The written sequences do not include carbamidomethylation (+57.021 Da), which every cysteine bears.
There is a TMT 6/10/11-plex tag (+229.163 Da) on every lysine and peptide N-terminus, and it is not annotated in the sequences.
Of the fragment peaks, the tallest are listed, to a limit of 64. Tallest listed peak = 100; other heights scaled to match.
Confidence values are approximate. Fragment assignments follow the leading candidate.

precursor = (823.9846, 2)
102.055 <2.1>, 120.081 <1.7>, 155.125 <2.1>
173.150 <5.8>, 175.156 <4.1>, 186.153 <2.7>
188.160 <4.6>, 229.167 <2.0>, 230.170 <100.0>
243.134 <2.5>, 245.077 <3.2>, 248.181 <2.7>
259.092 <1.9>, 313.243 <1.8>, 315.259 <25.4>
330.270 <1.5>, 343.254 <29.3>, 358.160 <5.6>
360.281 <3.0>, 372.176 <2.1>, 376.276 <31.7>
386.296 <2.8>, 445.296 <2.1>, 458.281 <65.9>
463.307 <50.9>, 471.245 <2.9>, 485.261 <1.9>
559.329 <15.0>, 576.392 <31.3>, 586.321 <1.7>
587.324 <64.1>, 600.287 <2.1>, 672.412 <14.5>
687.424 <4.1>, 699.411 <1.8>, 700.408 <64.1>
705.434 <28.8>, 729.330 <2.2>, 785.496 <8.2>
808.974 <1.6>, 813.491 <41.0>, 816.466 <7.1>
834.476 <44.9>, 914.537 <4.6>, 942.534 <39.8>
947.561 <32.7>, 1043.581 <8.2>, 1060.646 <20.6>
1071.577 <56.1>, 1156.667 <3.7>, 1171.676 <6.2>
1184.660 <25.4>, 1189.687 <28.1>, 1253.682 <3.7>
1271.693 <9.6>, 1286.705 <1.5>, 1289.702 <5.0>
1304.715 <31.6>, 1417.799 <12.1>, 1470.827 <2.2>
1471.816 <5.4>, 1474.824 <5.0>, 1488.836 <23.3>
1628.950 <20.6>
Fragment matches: 102.055 immonium E | 230.170 intact tag | 243.134 internal-EL | 245.077 internal-DE | 259.092 internal-EE | 315.259 a1 | 343.254 b1 | 358.160 internal-DEL | 372.176 internal-IEE | 376.276 y1 | 445.296 y2-H2O | 458.281 b2 | 463.307 y2 | 471.245 internal-DELI | 485.261 internal-ELIE | 559.329 a3 | 576.392 y3 | 587.324 b3 | 672.412 a4 | 687.424 y4-H2O | 700.408 b4 | 705.434 y4 | 785.496 a5 | 813.491 b5 | 816.466 y5-H2O | 834.476 y5 | 914.537 a6 | 942.534 b6 | 947.561 y6 | 1043.581 a7 | 1060.646 y7 | 1071.577 b7 | 1156.667 a8 | 1171.676 y8-H2O | 1184.660 b8 | 1189.687 y8 | 1253.682 b9-H2O | 1271.693 b9 | 1286.705 y9-H2O | 1304.715 y9
Leading candidate: IDELIEEISK 99%
PTMs: only the fixed ones
Elemental formula: C68[13C]8H129N13[15N]2O24
Monoisotopic mass: 1645.9544 Da
Mass error: +0.2 ppm
Bond coverage: 9 of 9
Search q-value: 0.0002
From protein: Uncharacterized protein SAV0968 (SAV0968, Q99VC2)
Location: 241-250
Protein's organism: Staphylococcus aureus
Observed mass: 1645.955 Da

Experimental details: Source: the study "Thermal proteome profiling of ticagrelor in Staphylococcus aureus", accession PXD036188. The analysed material came from Staphylococcus aureus. Cells or lysate treated with ticagrelor doses, heated across a temperature range; soluble protein collected, processed by modified SP3, trypsin-digested, TMT-labelled, analysed by shotgun LC-MS/MS on a Q Exactive Orbitrap. Protein digestion was performed with trypsin. MS/MS acquired on Q Exactive.